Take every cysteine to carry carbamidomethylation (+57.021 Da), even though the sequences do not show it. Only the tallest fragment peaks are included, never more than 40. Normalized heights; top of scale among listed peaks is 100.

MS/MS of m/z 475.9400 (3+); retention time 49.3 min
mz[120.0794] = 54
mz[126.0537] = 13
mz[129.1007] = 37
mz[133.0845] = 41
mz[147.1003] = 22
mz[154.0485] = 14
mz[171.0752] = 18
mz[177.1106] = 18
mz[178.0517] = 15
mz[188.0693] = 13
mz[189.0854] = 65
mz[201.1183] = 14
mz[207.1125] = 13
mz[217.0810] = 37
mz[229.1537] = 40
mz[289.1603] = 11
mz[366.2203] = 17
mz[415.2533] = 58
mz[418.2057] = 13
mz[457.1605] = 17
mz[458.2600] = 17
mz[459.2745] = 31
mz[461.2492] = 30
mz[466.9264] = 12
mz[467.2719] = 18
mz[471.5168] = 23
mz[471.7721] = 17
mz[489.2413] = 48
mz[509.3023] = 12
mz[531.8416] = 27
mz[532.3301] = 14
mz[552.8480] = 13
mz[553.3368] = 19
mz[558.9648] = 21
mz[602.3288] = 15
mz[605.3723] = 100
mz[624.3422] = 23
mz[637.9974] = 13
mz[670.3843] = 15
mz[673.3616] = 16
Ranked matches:
  SEFAQKLLKKFS (probable)
Mods: none
Monoisotopic mass: 1424.8028 Da
Mass error: -3.2 ppm
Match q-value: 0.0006
Source protein: Extracellular glycoprotein lacritin (LACRT, Q9GZZ8)
Protein positions: 121-132
Organism: Homo sapiens
Measured neutral mass: 1424.798 Da
Ions assigned:
mz[120.0794] = 54 F immonium
mz[126.0537] = 13 ?
mz[129.1007] = 37 ?
mz[133.0845] = 41 ?
mz[147.1003] = 22 ?
mz[154.0485] = 14 ?
mz[171.0752] = 18 ?
mz[177.1106] = 18 ?
mz[178.0517] = 15 ?
mz[188.0693] = 13 ?
mz[189.0854] = 65 a(2)
mz[201.1183] = 14 ?
mz[207.1125] = 13 ?
mz[217.0810] = 37 b(2)
mz[229.1537] = 40 ?
mz[289.1603] = 11 ?
mz[366.2203] = 17 ?
mz[415.2533] = 58 ?
mz[418.2057] = 13 ?
mz[457.1605] = 17 ?
mz[458.2600] = 17 ?
mz[459.2745] = 31 ?
mz[461.2492] = 30 ?
mz[466.9264] = 12 ?
mz[467.2719] = 18 ?
mz[471.5168] = 23 ?
mz[471.7721] = 17 ?
mz[489.2413] = 48 ?
mz[509.3023] = 12 y(4)
mz[531.8416] = 27 y(9)++
mz[532.3301] = 14 ?
mz[552.8480] = 13 ?
mz[553.3368] = 19 ?
mz[558.9648] = 21 ?
mz[602.3288] = 15 ?
mz[605.3723] = 100 y(10)++
mz[624.3422] = 23 ?
mz[637.9974] = 13 ?
mz[670.3843] = 15 ?
mz[673.3616] = 16 ?

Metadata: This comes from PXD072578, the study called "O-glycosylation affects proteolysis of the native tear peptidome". The analysed material came from Homo sapiens. Endogenous (native) tear fluid peptides were profiled to characterise circulating O-glycopeptides and how O-glycan proximity affects proteolytic cleavage. Tear fluid from two individual donors and one pooled sample was analysed label-free without enzymatic digestion. Recorded for this sample: material: tear fluid; extract: endogenous peptides (10 kDa filtrate). No protease was used to prepare these peptides. Acquisition details: instrument Orbitrap Eclipse, fragmentation HCD.